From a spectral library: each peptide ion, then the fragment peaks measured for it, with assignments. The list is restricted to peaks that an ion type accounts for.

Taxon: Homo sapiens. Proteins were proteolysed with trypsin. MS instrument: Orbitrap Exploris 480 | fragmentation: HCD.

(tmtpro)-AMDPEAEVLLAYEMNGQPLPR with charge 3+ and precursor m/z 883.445
- 1260.650 (24) <b9>
- 1147.563 (19) <b8>
- 1048.494 (55) <b7>
- 919.451 (28) <b6>
- 848.416 (48) <b5>
- 667.387 (100) <y6>
- 622.319 (99) <b3>
- 482.309 (30) <y4>
- 305.215 (33) <whole tag>
- 298.141 (17) <internal PEA>
- 272.172 (41) <y2>
- 255.146 (30) <y2-17>
- 175.119 (41) <y1>
- 136.076 (46) <immonium Y>
Match probability: 99%

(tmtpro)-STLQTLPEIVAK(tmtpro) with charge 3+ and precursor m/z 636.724
- 960.604 (12) <y6>
- 948.567 (15) <b6>
- 930.558 (9) <b6-18>
- 835.485 (30) <b5>
- 817.474 (30) <b5-18>
- 734.508 (9) <y4>
- 734.438 (32) <b4>
- 621.425 (35) <y3>
- 606.378 (50) <b3>
- 522.357 (56) <y2>
- 493.295 (33) <b2>
- 475.283 (10) <b2-18>
- 451.320 (100) <y1>
- 392.246 (17) <b1>
- 340.187 (27) <internal LPE>
- 305.215 (72) <whole tag>
Match probability: 99%